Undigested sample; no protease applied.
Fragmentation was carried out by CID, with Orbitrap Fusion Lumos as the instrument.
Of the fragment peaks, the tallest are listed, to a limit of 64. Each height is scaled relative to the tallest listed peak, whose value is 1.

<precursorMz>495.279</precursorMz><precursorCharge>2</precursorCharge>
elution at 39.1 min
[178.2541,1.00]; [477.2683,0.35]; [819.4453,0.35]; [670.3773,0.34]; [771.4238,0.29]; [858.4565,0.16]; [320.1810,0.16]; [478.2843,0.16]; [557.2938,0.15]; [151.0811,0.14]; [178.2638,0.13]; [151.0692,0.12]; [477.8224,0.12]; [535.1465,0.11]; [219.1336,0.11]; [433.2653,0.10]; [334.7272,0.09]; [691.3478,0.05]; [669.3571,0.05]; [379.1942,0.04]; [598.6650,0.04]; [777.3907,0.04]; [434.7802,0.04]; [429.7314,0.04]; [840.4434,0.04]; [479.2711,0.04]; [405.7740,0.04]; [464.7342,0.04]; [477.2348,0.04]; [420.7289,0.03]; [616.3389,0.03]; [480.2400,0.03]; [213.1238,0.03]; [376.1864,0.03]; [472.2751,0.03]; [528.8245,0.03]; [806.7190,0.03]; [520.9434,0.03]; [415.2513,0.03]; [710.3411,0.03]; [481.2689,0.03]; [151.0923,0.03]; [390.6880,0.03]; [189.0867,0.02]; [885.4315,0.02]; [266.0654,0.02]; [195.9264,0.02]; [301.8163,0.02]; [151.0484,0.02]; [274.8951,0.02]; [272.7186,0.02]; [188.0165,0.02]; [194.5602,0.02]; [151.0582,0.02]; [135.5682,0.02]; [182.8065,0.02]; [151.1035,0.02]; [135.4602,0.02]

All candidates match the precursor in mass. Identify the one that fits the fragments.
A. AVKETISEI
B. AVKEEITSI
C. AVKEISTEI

Option B. In terms of matched b and y ions, the counts are 4 for A, 10 for B and 4 for C.

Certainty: 99%
Assigned peaks: y2 at 219.13 | y3 at 320.18 | y4-H2O at 415.25 | b8-H2O²⁺ at 420.73 | b8²⁺ at 429.73 | y4 at 433.27 | b5 at 557.29 | b6 at 670.38 | y6 at 691.35 | b7 at 771.42 | y7 at 819.45 | b8-H2O at 840.44 | b8 at 858.46